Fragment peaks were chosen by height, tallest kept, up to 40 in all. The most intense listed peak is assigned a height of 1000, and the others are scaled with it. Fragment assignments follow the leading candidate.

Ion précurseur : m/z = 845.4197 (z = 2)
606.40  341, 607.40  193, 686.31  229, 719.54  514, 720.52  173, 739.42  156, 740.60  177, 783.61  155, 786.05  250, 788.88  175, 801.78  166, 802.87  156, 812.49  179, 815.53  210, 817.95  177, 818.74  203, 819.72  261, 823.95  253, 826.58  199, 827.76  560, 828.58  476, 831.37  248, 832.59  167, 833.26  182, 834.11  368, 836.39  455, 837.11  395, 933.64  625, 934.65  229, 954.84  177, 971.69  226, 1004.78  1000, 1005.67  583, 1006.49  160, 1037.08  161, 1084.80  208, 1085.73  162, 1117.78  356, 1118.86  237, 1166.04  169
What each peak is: y(5) at 606.40, y(6) at 719.54, y(7) at 818.74, y(8) at 933.64, y(9) at 1004.78, y(10) at 1117.78, b(9) at 971.69, b(10) at 1084.80, b(7)-H2O at 739.42, b(7)-NH3 at 740.60, prec-H2O²⁺ at 836.39, y(6) M+1 at 720.52, y(8) M+1 at 934.65, y(9) M+1 at 1005.67, b(10) M+1 at 1085.73, y(10) M+1 at 1118.86
Possible identities:
#1 LTDNEIADVLNETSR: 99%
PTMs: none | Explained intensity: 50% | Backbone bonds with an ion: 6 of 14 | Protein match: Armadillo-like repeats domain-containing protein (SELMODRAFT_437286, D8QPW2) | Location: 241-255 | Organism: Selaginella moellendorffii | Observed mass: 1688.825 Da

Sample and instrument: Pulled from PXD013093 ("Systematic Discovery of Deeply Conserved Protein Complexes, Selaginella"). The sample was prepared from Selaginella moellendorffii. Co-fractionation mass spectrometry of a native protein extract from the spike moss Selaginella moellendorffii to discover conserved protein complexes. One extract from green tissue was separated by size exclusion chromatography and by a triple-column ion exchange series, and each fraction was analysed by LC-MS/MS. Experimental condition: run type: fraction series; material: green tissue; extract: native protein extract, size exclusion chromatography; fraction: SEC fraction 12. The digest was prepared with trypsin. MS/MS acquired on Orbitrap Fusion Lumos. MS2 resolution: low (0.5 m/z tolerance).